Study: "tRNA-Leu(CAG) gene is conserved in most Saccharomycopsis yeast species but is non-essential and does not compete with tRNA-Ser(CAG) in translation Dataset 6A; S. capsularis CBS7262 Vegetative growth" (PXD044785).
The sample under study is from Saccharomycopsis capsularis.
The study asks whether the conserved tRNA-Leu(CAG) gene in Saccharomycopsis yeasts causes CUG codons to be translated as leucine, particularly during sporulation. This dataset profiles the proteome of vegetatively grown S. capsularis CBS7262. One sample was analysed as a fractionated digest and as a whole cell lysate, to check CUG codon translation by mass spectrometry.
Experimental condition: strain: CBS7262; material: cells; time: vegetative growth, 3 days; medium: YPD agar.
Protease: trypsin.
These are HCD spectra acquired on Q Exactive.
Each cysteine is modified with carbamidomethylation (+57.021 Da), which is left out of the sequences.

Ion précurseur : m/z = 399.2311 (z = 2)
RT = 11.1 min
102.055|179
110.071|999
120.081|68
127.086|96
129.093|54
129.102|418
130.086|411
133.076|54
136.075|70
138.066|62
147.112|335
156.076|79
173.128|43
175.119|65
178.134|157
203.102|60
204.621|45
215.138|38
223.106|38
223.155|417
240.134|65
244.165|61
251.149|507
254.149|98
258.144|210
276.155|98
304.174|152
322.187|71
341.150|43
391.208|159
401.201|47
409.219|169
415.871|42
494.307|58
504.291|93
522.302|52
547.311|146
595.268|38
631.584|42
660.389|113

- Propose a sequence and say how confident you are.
  1. HLASIEK | 99%

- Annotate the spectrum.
  Imm-E 102.055
Imm-H 110.071
y1-H2O 129.102
y1-NH3 130.086
y1 147.112
a2 223.155
b2 251.149
y2-H2O 258.144
y2 276.155
b3-H2O 304.174
b3 322.187
b4-H2O 391.208
int. ASIE 401.201
b4 409.219
a5 494.307
b5-H2O 504.291
b5 522.302
y5 547.311
y6 660.389

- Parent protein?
  Pumilio homology domain family member 3 (DASC09_037530, A0AAV5QNS8, Saccharomycopsis crataegensis), residues 814 to 820.

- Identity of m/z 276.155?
  m/z 276.155: y2, the last 2 residues (EK), charge 1+.

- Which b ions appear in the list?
  b2, b3, b4 and b5.